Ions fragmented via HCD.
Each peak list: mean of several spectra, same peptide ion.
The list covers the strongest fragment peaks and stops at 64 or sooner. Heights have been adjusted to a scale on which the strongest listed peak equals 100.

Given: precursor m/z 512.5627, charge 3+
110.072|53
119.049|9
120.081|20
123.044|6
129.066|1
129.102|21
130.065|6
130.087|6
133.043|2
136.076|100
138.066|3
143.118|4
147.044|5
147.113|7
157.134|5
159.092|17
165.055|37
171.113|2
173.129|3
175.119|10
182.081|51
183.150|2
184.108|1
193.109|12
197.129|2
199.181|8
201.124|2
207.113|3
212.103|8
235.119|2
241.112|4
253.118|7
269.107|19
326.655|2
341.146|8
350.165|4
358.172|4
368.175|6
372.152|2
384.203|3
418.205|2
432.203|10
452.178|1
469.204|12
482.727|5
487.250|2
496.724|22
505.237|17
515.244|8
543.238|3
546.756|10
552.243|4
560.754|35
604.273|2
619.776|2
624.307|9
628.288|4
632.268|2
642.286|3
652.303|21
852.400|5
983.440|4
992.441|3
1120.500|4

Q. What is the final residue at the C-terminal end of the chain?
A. It is tyrosine (Y).

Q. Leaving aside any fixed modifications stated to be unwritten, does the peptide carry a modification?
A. No, there is none to report.

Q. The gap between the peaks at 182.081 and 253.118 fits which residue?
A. Gap 71.037: alanine (A), residue mass 71.037.

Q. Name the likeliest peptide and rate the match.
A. {"HMVFHPNEQYAY": "99%"}

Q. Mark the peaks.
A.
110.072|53 Imm-H
119.049|9 n/a
120.081|20 Imm-F
123.044|6 n/a
129.066|1 n/a
129.102|21 n/a
130.065|6 n/a
130.087|6 n/a
133.043|2 n/a
136.076|100 Imm-Y
138.066|3 n/a
143.118|4 n/a
147.044|5 n/a
147.113|7 n/a
157.134|5 n/a
159.092|17 n/a
165.055|37 n/a
171.113|2 n/a
173.129|3 n/a
175.119|10 n/a
182.081|51 y1
183.150|2 n/a
184.108|1 int(PN-CO)
193.109|12 n/a
197.129|2 n/a
199.181|8 n/a
201.124|2 n/a
207.113|3 n/a
212.103|8 int(PN)
235.119|2 int(HP)
241.112|4 a2
253.118|7 y2
269.107|19 b2
326.655|2 b5^2+
341.146|8 int(PNE)
350.165|4 b3-H2O
358.172|4 n/a
368.175|6 b3
372.152|2 int(NEQ)
384.203|3 int(VFH)
418.205|2 n/a
432.203|10 b7^2+
452.178|1 n/a
469.204|12 int(PNEQ)
482.727|5 n/a
487.250|2 a4
496.724|22 b8^2+
505.237|17 n/a
515.244|8 b4
543.238|3 n/a
546.756|10 n/a
552.243|4 b9-NH3^2+
560.754|35 b9^2+
604.273|2 n/a
619.776|2 n/a
624.307|9 a5
628.288|4 n/a
632.268|2 int(PNEQY)
642.286|3 b10^2+
652.303|21 b5
852.400|5 n/a
983.440|4 n/a
992.441|3 b8
1120.500|4 b9

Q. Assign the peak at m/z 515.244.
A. The ion observed at m/z 515.244 is b4. It represents the first 4 residues (HMVF), charge 1+.